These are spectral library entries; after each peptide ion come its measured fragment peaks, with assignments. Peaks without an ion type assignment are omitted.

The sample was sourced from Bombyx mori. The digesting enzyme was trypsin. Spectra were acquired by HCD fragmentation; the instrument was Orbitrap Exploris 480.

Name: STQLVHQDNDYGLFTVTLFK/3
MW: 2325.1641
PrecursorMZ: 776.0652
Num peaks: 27
161.092 27 a2
171.077 22 b2-H2O
189.087 25 b2
201.124 12 internal-TV
215.140 12 internal-TL
221.129 15 internal-FT-CO
249.125 15 internal-FT
294.182 51 y2
299.136 21 b3-H2O
317.146 19 b3
407.266 23 y3
430.230 21 b4
508.315 50 y4
569.761 13 b10++
607.384 32 y5
666.361 13 b6
708.432 76 y6
794.421 13 b7
855.500 100 y7
909.455 11 b8
968.594 16 y8
1025.609 70 y9
1138.516 71 b10
1188.676 11 y10
1341.583 12 b12-NH3
1358.604 47 b12
1471.694 11 b13
How sure: almost certain, 99%

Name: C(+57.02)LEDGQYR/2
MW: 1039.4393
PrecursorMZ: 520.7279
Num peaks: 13
133.043 26 a1
136.076 35 Imm-Y
175.119 14 y1
246.127 100 a2
274.122 14 b2
321.155 5 y2-NH3
338.183 5 y2
449.220 4 y3-NH3
523.263 38 y4
638.290 31 y5
749.323 12 y6-H2O
767.333 76 y6
880.417 14 y7
How sure: almost certain, 99%

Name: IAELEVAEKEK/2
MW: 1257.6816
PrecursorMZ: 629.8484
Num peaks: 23
147.113 18 y1
157.134 72 a2
173.092 10 internal-AE-CO
185.129 100 b2
201.087 28 internal-AE
215.140 20 internal-EL-CO
243.135 19 internal-EL
258.145 12 y2-H2O
314.172 62 b3
404.252 22 y3
443.214 15 internal-AELE
528.783 12 y9-H2O++
533.293 15 y4
537.790 9 y9++
573.307 18 y10++
604.331 46 y5
703.400 47 y6
814.437 10 y7-H2O
832.444 60 y7
945.526 47 y8
1056.564 9 y9-H2O
1074.569 48 y9
1145.609 34 y10
How sure: almost certain, 99%

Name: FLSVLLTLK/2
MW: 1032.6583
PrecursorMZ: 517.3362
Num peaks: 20
120.081 100 Imm-F
129.102 6 y1-H2O
130.086 3 y1-NH3
147.113 8 y1
159.113 4 internal-SV-CO
187.108 6 internal-SV
233.165 56 a2
260.197 6 y2
261.161 11 b2
300.192 11 internal-LSV
310.212 4 internal-LLT-H2O
328.224 3 internal-LLT
330.181 3 b3-H2O
361.245 13 y3
413.274 5 internal-LSVL
474.328 7 y4
587.413 11 y5
686.482 5 y6
773.515 34 y7
886.602 6 y8
How sure: almost certain, 99%

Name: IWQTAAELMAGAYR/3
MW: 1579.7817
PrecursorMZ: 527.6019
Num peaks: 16
158.093 10 y1-NH3
159.092 22 Imm-W
175.118 34 y1
201.087 12 internal-AE
272.176 10 a2
300.171 11 b2
315.144 9 internal-WQ
321.156 14 y2-NH3
409.223 8 y3
466.241 79 y4
537.279 100 y5
668.320 53 y6
671.350 10 b6
781.412 11 y7
782.397 11 b7-H2O
800.398 16 b7
How sure: almost certain, 99%

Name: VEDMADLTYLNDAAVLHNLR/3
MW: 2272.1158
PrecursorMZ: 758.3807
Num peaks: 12
175.120 42 y1
201.123 100 a2
229.118 69 b2
344.145 81 b3
539.304 38 y4
652.392 56 y5
751.456 33 y6
822.502 39 y7
893.532 40 y8
1122.601 78 y10
1235.691 53 y11
1398.752 32 y12
How sure: almost certain, 99%